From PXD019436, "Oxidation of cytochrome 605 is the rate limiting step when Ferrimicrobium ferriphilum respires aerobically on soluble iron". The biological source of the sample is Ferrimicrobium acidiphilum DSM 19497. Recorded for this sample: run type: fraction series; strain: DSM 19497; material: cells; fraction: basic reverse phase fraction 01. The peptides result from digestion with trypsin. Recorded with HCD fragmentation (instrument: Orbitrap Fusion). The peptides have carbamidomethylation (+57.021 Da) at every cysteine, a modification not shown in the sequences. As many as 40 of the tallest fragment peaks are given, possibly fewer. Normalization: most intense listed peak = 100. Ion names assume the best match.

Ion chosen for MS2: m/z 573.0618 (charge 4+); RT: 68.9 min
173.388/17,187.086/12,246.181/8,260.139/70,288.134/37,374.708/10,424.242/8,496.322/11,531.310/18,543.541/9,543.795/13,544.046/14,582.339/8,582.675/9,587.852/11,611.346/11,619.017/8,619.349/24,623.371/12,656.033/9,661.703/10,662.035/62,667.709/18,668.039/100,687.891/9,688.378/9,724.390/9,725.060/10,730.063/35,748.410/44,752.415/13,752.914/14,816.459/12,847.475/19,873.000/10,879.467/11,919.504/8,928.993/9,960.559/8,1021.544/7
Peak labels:
246.181,y2
260.139,a2
288.134,b2
374.708,y6++
424.242,y7++
496.322,y4
531.310,y9++
582.339,y15+++
582.675,y15+++ 13C
587.852,y10++
611.346,y5
623.371,y11++
668.039,y17+++
687.891,y12++
730.063,y18+++
748.410,y6
752.415,y13++
752.914,y13++ 13C
816.459,y14++
847.475,y7
873.000,y15++
960.559,y8
Likeliest peptide: TWEQLKQ[Deamidated]EALTLVHDHLVK 98%
Chemical formula: C104H165N27O31 | Monoisotopic mass: 2288.2165 Da | Precursor mass error: +0.7 ppm | Explained intensity: 65% | Bond coverage: 15 of 18 | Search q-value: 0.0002 | Residues the ladder does not order: E3-Q4, H16-L17, V18-K19